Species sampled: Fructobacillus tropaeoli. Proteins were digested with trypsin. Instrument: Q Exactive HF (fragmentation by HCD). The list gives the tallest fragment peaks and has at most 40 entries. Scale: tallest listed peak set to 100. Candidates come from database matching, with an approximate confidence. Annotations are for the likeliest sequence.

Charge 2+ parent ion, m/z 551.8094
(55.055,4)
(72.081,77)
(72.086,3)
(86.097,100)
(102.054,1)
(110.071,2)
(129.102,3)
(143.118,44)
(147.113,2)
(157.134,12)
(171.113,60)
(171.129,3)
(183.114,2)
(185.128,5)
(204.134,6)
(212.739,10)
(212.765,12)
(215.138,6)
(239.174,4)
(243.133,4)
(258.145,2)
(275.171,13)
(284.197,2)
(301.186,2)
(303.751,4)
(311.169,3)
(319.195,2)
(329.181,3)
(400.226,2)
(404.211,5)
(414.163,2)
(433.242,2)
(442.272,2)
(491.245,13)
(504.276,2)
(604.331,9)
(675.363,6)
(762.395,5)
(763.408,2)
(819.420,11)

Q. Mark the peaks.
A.
* 147.113 = y1+
* 204.134 = y2+
* 275.171 = y3+
* 404.211 = y4+
* 491.245 = y5+
* 604.331 = y6+
* 675.363 = y7+
* 762.395 = y8+
* 819.420 = y9+
* 171.113 = b2+
* 284.197 = b3+
* 129.102 = y1-H2O+
* 258.145 = y3-NH3+
* 329.181 = y7-H2O++
* 143.118 = a2+
* 157.134 = int(AL-CO)
* 185.128 = int(AL)
* 72.081 = imm V
* 86.097 = imm L/I
* 102.054 = imm E

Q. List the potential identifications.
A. VALGSALSEAGK, firm, 99%

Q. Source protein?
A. MMPL/SSD domain (R53137_KAKDMLNK_01120, A0ABM9MXN6), residues 264 to 275 (not unique: other genes encoding it, 1).

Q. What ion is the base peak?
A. The signal at m/z 86.097 is annotated imm L/I: the immonium ion of leucine or isoleucine.